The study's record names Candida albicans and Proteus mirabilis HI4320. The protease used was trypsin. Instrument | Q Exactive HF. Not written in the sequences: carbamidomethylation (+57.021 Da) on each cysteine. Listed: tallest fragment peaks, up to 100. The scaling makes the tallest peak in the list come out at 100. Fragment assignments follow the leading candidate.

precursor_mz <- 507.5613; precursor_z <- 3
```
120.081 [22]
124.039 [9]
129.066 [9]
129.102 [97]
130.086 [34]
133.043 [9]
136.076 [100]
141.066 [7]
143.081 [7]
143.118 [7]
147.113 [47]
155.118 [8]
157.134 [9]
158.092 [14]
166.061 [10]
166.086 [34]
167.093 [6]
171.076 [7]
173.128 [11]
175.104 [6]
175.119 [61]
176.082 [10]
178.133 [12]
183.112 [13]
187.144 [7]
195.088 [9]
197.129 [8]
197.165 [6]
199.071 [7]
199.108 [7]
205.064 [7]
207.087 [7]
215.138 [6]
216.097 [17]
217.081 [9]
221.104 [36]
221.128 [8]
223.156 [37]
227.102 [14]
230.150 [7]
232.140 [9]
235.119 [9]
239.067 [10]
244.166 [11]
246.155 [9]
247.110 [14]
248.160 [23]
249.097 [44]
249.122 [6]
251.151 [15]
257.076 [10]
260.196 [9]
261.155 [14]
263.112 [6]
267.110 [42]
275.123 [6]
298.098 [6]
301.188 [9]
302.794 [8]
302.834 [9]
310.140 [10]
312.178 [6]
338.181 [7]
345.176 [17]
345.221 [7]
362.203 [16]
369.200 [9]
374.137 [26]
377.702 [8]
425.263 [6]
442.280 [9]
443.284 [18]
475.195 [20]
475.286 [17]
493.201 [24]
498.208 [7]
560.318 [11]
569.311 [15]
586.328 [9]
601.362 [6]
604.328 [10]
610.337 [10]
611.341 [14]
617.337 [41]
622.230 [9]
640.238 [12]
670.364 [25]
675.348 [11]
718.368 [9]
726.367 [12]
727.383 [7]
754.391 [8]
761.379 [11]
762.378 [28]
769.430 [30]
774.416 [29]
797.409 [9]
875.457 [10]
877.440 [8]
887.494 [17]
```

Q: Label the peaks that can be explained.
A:
y1+: 147.113
y2+: 248.160
y3+: 362.203
y4+: 475.286
y5+: 604.328
y6+: 718.368
b2+: 267.110
b4+: 493.201
b5+: 640.238
y1-H2O+: 129.102
y1-NH3+: 130.086
y2-H2O+: 230.150
y3-NH3+: 345.176
b2-H2O+: 249.097
b4-H2O+: 475.195
b5-H2O+: 622.230
internal PEM[Oxidation]: 374.137
Y immonium: 136.076

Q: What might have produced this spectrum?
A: EHPEM[Oxidation]YNELNTK
Confidence: 99%

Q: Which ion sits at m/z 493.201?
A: m/z 493.201 is assigned as b4+, that is, the first 4 residues (EHPE), charge 1+.

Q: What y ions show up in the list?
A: y1, y2, y3, y4, y5 and y6.

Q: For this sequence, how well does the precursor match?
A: Computed m/z 507.5610, giving +0.5 ppm error.

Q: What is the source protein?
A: Protein RecA (recA, B4EUV6, Proteus mirabilis), residues 312 to 323.